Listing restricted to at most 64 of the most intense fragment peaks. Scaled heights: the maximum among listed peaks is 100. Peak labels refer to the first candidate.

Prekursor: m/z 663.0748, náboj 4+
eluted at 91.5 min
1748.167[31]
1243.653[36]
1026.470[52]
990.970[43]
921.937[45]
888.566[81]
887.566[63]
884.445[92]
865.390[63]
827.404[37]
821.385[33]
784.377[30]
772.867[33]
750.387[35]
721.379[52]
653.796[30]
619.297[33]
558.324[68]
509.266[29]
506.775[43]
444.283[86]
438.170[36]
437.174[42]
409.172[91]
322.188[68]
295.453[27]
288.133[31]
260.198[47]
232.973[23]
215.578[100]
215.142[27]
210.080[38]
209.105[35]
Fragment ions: [(260.198, "y(2)"), (444.283, "y(4)"), (558.324, "y(5)"), (721.379, "y(6)"), (884.445, "y(7)"), (506.775, "y(8)++"), (865.390, "y(13)++"), (921.937, "y(14)++"), (322.188, "internal LAH")]
Interpretation: GLEWLAHIWWDDDKYYNP(ox)ALK, 0.40
Precursor neutral mass: 2648.270 Da

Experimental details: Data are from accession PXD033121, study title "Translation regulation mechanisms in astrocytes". The sample comes from Mus musculus. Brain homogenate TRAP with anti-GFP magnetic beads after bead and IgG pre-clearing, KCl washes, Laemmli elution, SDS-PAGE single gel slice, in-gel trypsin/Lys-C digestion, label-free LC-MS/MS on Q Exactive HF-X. Digestion of the proteins employed trypsin. The fragmentation method was HCD.